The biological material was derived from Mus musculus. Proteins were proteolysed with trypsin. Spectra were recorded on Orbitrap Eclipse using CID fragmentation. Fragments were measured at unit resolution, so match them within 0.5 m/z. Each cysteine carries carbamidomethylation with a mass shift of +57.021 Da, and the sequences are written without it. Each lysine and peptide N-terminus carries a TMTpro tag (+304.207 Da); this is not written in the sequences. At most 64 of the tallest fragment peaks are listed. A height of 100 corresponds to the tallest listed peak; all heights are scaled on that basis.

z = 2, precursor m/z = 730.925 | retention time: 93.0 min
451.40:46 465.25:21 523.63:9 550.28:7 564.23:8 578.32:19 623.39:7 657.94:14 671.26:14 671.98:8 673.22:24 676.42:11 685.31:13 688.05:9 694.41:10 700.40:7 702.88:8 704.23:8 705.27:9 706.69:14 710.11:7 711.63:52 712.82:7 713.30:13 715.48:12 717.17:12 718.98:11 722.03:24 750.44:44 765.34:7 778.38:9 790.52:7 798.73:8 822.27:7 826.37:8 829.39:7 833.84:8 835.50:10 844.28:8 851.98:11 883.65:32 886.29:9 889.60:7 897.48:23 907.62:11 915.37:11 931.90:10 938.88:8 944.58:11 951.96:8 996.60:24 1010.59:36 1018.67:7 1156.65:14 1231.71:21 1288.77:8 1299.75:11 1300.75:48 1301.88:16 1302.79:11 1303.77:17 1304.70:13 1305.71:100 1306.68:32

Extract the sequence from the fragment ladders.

Taking the precursor at m/z 730.925 with its charge of 2+, we get a neutral mass of 1459.835 Da.

y series, C-terminal end first, starting from the mass of water plus a proton (19.018):
y1 451.40: +432.38 = K(+304.21)
y3 711.63: +260.23 = possibly E + M, or F + L/I, or L/I + M(+15.99), or P + Y (order not shown)
y5 883.65: +172.02 = possibly A + T, or D + G (order not shown)
y6 996.60: +112.95 = L/I
Difference between MH+ and the last y ion: 464.24 = C(+57.02) with the terminal +304.21

b series (read from the N-terminus; start 1.007, a proton):
b1 465.25: +464.24 = C(+57.02) with the terminal +304.21
b2 578.32: +113.07 = L/I
b4 750.44: +172.12 = possibly A + T, or D + G (order not shown)
b5 897.48: +147.04 = F
b6 1010.59: +113.11 = L/I
Delta (MH+ - H2O - last b): 432.24 = K(+304.21)

Reading, N- to C-terminus: CL[172.12]FLK (unresolved stretches are given as masses). L = Leu or Ile.

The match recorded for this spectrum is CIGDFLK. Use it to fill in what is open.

- GD: calculated 172.048, observed 172.12
The whole peptide comes to 1459.835 Da, against 1459.835 measured.

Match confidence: 0.99
Fragment annotation:
711.63 y3
451.40 y1
750.44 b4
1010.59 b6
883.65 y5
722.03 precursor-H2O++
996.60 y6
897.48 b5
465.25 b1
578.32 b2
712.82 y3 isotope
550.28 a2